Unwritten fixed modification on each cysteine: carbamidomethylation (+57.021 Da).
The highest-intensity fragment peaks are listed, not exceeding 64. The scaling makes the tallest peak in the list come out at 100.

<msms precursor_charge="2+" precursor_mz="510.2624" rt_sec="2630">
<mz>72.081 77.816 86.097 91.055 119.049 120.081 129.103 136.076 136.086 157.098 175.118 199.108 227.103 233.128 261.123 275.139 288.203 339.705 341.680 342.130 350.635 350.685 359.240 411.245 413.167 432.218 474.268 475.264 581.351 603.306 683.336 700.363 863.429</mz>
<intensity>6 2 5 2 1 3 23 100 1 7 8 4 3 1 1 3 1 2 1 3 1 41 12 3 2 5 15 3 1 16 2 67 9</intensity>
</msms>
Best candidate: GVYPEDALR - 0.99
Molecular formula: C45H70N12O15 | Calculated monoisotopic mass: 1018.5084 Da | Error: +1.8 ppm | Share of listed intensity explained: 93% | Backbone bonds with an ion: 7 of 8 | Organism: Drosophila melanogaster
Peak assignments:
72.081,V immonium
86.097,L/I immonium
129.103,a2
136.076,Y immonium
157.098,b2
175.118,y1
199.108,internal PE-CO
227.103,internal PE
233.128,internal YP-CO
261.123,internal YP
288.203,y2
341.680,y6-H2O++
342.130,internal PED
350.685,y6++
359.240,y3
413.167,internal PEDA
432.218,y7++
474.268,y4
603.306,y5
683.336,y6-NH3
700.363,y6
863.429,y7

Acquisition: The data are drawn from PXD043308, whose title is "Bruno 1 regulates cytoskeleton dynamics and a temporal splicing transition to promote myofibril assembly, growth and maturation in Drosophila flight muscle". Biological source: Drosophila melanogaster. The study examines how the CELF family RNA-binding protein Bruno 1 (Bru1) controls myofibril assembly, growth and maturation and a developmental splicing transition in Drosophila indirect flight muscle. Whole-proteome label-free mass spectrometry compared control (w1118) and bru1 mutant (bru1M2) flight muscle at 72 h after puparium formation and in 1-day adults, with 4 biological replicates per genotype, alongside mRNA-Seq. Experimental condition: material: flight muscle. Proteolysis was carried out with trypsin. MS instrument: Q Exactive HF | fragmentation: HCD.